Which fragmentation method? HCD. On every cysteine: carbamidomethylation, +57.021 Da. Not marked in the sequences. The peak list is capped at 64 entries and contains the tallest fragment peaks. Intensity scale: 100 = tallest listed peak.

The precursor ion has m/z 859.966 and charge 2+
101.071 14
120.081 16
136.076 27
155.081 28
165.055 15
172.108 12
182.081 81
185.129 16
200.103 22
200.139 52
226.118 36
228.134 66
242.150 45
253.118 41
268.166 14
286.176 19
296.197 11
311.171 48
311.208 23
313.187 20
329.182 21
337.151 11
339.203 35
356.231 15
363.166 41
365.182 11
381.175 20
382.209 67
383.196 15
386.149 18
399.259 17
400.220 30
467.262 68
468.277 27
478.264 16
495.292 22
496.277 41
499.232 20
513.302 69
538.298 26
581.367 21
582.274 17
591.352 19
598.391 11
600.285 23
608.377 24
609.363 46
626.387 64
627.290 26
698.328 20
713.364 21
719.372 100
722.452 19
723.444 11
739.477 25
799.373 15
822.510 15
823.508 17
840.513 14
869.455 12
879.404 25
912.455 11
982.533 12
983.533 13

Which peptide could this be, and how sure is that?
1. NLTALLLTCPGALQAY	99%

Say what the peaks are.
immonium Q	101.071
immonium Y	136.076
int PG	155.081
int QA-CO	172.108
y1	182.081
int AL	185.129
int QA	200.103
a2	200.139
int PGA	226.118
b2	228.134
int LQ	242.150
y2	253.118
int LTA-H2O	268.166
int LTA	286.176
b3-H2O	311.171
int ALQ	313.187
b3	329.182
int PGAL	339.203
y3-H2O	363.166
y3	381.175
b4-H2O	382.209
b4-NH3	383.196
int CPGA	386.149
int LTAL	399.259
b4	400.220
int PGALQ	467.262
b5-H2O	495.292
b5-NH3	496.277
b5	513.302
int PGALQA	538.298
a6	598.391
b6-H2O	608.377
b6-NH3	609.363
b6	626.387
y7	719.372
b7-NH3	722.452
b7	739.477
b8-H2O	822.510
b8	840.513
y8	879.404
b9-H2O	982.533
b9-H2O 13C	983.533

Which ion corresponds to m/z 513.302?
The peak at m/z 513.302 comes from b5, that is, the first 5 residues (NLTAL), charge 1+.